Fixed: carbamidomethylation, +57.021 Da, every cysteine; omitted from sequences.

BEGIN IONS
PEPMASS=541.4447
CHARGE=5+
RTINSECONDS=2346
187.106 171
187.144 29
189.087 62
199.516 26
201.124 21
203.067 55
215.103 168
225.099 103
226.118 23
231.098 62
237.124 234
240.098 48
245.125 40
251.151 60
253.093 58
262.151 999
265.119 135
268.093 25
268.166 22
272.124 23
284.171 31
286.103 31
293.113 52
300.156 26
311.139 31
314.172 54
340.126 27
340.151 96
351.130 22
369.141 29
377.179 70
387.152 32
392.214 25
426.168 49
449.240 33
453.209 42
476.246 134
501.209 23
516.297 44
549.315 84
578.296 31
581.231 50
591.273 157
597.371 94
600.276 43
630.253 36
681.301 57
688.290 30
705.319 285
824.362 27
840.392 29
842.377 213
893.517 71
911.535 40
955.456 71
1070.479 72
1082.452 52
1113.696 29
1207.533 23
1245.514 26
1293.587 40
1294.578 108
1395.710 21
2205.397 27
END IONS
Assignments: 262.15 y2 +SR, 377.18 y3 +D, 476.25 y4 +V, 591.27 y5 +D, 705.32 y6 +N, 842.38 y7 +H, 955.46 y8 +I, 1070.48 y9 +D, 1207.53 y10 +H, 1294.58 y11 +S, 215.10 b2 +VD, 245.13 y2-NH3, 688.29 y6-NH3, 824.36 y7-H2O, 187.11 a2, 189.09 internal ST, 201.12 internal IS, 203.07 internal DS, 225.10 internal SH, 237.12 internal TY-CO, 251.15 internal IH, 253.09 internal HD, 265.12 internal TY, 293.11 internal YE, 340.13 internal SHD, 453.21 internal ISHD, 501.21 internal ESHF
Shortlist:
- VDSTTYEESHFISHDIHNDVDSR (99%)
Modified residues: none | Monoisotopic mass: 2702.1845 Da | Mass error: +1.0 ppm | Intensity explained: 70% | Bond coverage: 11 of 22 | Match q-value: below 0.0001 | Neutral mass: 2702.187 Da | Order not fixed by the main ion series: V1-D2, S3-I12, S22-R23

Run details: Sample: Schistosoma mansoni. The sample was digested using trypsin.